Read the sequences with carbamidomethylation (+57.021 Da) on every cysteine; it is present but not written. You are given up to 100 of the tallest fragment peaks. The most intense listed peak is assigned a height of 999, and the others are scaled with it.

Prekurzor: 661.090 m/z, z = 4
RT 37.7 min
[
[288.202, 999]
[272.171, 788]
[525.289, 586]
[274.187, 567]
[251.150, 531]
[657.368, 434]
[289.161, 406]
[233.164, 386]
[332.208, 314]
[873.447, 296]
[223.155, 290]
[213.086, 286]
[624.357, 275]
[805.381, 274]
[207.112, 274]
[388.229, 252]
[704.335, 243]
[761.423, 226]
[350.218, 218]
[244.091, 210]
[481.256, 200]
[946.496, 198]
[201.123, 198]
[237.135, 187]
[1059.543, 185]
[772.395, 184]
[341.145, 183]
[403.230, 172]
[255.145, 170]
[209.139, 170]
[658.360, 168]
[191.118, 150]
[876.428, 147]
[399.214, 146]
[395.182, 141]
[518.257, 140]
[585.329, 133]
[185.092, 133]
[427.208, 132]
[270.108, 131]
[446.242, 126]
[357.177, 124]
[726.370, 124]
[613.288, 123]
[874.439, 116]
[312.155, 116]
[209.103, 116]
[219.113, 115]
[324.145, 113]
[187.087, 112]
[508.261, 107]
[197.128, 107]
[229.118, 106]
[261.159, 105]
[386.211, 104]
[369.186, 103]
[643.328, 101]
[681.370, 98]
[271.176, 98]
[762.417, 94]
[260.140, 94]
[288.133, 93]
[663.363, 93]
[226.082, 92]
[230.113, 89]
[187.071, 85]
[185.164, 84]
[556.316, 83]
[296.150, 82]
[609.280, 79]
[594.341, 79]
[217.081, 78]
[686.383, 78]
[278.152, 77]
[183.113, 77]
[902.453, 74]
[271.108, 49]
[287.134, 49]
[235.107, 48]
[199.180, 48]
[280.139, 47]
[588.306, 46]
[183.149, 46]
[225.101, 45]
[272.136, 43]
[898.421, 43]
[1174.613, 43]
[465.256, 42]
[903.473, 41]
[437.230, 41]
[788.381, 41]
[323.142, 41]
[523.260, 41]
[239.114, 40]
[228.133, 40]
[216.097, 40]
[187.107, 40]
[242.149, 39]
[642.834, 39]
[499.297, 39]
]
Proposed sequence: HLVMLSFGPDQLQDLGQHVHVGGR as its M+1 isotope
Confidence: probable
Elemental formula: C116H182N36O33S | From protein: Protein crumbs homolog 2 (CRB2, Q5IJ48) | Taxon: Homo sapiens | Order not shown by the fragments: H1-L2, F7-Q13, D14-L15, G16-Q17, G22-R24
Ion assignments: a2 (223.155), b2 (251.150), internal-GPD (270.108), y3-NH3 (272.136), y3 (289.161), b3-H2O (332.208), internal-PDQ (341.145), b3 (350.218), internal-DQL (357.177), y4 (388.229), b4 (481.256), y5-NH3 (508.261), y5 (525.289), b5 (594.341), y6 (624.357), y12-H2O++ (642.834), y12-NH3++ (643.328), b6-H2O (663.363), b6 (681.370), y7 (761.423), y9 (946.496), y11 (1174.613)

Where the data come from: Organism of origin: Homo sapiens. Urinary exosomes isolated from human urine; proteins digested, peptides fractionated for deep proteome analysis; ubiquitin-remnant (K-GG) peptides enriched by immunoprecipitation; LC-MS/MS on Q Exactive. Sample conditions: material: urinary exosomes. Digested with trypsin. Precursor fragmentation: HCD.